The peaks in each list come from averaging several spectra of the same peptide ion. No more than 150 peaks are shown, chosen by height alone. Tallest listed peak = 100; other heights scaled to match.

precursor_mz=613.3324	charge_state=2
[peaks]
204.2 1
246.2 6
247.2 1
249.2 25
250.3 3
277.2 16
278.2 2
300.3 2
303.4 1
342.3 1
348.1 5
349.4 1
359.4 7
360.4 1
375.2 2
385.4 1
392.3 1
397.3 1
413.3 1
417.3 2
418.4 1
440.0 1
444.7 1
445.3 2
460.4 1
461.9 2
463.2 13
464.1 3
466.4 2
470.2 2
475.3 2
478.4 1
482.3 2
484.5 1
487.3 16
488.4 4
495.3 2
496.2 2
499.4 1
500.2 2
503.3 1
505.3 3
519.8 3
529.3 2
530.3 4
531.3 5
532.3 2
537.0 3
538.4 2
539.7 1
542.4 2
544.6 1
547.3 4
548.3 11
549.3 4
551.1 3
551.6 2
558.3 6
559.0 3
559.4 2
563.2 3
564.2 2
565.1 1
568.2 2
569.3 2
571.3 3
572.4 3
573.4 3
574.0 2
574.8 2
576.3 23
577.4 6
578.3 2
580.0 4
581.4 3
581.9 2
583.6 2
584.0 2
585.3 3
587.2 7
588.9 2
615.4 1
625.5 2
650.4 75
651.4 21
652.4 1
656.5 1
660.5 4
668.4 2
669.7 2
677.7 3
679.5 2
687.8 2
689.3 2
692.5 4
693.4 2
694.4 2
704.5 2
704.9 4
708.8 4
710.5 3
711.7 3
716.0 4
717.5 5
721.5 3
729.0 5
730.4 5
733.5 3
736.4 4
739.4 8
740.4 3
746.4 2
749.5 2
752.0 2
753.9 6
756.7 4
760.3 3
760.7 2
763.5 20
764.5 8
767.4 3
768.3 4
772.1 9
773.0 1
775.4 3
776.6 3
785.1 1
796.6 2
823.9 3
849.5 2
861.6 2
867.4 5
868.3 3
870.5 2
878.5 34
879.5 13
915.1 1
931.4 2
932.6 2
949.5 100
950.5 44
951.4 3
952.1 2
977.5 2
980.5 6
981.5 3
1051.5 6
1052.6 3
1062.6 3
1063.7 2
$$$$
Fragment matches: y2 +AR at 246.2, y4 +QL at 487.3, y5 +Y at 650.4, y6 +I at 763.5, y7 +D at 878.5, y8 +A at 949.5, y9 +L at 1062.6, b2 +YL at 277.2, b4 +AD at 463.2, b5 +I at 576.3, b6 +Y at 739.4, b7 +Q at 867.4, b8 +L at 980.5, b9 +A at 1051.5, y6-NH3 at 746.4, b4-H2O at 445.3, b5-H2O at 558.3, a2 at 249.2, a5 at 548.3, b4 13C at 464.1, y4 13C at 488.4, b5 13C at 577.4, y5 13C at 651.4, b6 13C at 740.4, y6 13C at 764.5, b7 13C at 868.3, y7 13C at 879.5, y8 13C at 950.5, b8 13C at 981.5, b9 13C at 1052.6, y9 13C at 1063.7
Putative peptide: YLADIYQLAR
Certainty: 0.99
Formula: C57H88N14O16 | Monoisotopic mass: 1224.6503 Da

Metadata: The specimen is from Escherichia coli. For these spectra the fragmentation method was CID. Fragments were measured at unit resolution, so match them within 0.5 m/z.